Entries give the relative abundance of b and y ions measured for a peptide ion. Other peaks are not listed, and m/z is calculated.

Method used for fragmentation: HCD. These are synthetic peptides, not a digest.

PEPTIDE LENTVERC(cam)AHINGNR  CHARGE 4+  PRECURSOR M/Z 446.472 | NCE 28
• 175.12/7 [y1]
• 243.13/16 [b2]
• 346.18/6 [y3]
• 355.69/7 [y6 2+]
• 409.53/2 [y10 3+]
• 460.23/29 [y4]
• 471.22/6 [y8 2+]
• 476.24/20 [y12 3+]
• 514.25/100 [y13 3+]
• 557.27/97 [y14 3+]
• 573.31/25 [y5]
• 605.79/4 [b10 2+]
• 613.79/15 [y10 2+]
• 663.33/19 [y11 2+]
• 710.37/6 [y6]
• 713.85/16 [y12 2+]

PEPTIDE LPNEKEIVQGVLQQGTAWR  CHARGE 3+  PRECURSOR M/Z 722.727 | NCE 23
• 175.12/14 [y1]
• 211.14/4 [b2]
• 359.69/5 [y6 2+]
• 361.20/16 [y2]
• 423.71/19 [y7 2+]
• 432.24/11 [y3]
• 462.26/6 [b8 2+]
• 480.26/33 [y8 2+]
• 526.29/20 [b9 2+]
• 529.79/7 [y9 2+]
• 533.28/11 [y4]
• 554.80/35 [b10 2+]
• 558.30/12 [y10 2+]
• 590.30/90 [y5]
• 604.34/85 [b11 2+]
• 622.33/21 [y11 2+]
• 660.88/47 [b12 2+]
• 671.86/5 [y12 2+]
• 711.37/15 [b6]
• 718.36/90 [y6]
• 724.91/52 [b13 2+]
• 788.94/54 [b14 2+]
• 817.45/10 [b15 2+]
• 824.45/12 [b7]
• 846.42/100 [y7]
• 867.97/9 [b16 2+]
• 903.49/9 [b17 2+]
• 921.50/5 [y16 2+]
• 923.52/30 [b8]
• 959.51/83 [y8]
• 978.52/17 [y17 2+]
• 996.53/8 [b18 2+]
• 1027.04/9 [y18 2+]
• 1051.58/14 [b9]
• 1058.57/7 [y9]
• 1108.60/13 [b10]
• 1115.60/23 [y10]
• 1207.67/32 [b11]
• 1243.65/8 [y11]
• 1320.75/17 [b12]
• 1448.81/5 [b13]

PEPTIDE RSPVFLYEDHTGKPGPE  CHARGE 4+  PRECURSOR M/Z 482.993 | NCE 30
• 148.06/32 [y1]
• 244.14/37 [b2]
• 245.11/26 [y2]
• 302.13/5 [y3]
• 341.19/3 [b3]
• 399.19/27 [y4]
• 410.52/2 [y11 3+]
• 411.71/12 [y8 2+]
• 440.26/96 [b4]
• 469.22/12 [y9 2+]
• 527.28/24 [y5]
• 533.74/23 [y10 2+]
• 554.28/9 [b9 2+]
• 584.30/16 [y6]
• 587.33/67 [b5]
• 615.28/100 [y11 2+]
• 671.82/48 [y12 2+]
• 685.35/14 [y7]
• 700.41/8 [b6]
• 745.35/27 [y13 2+]
• 822.41/5 [y8]
• 937.44/4 [y9]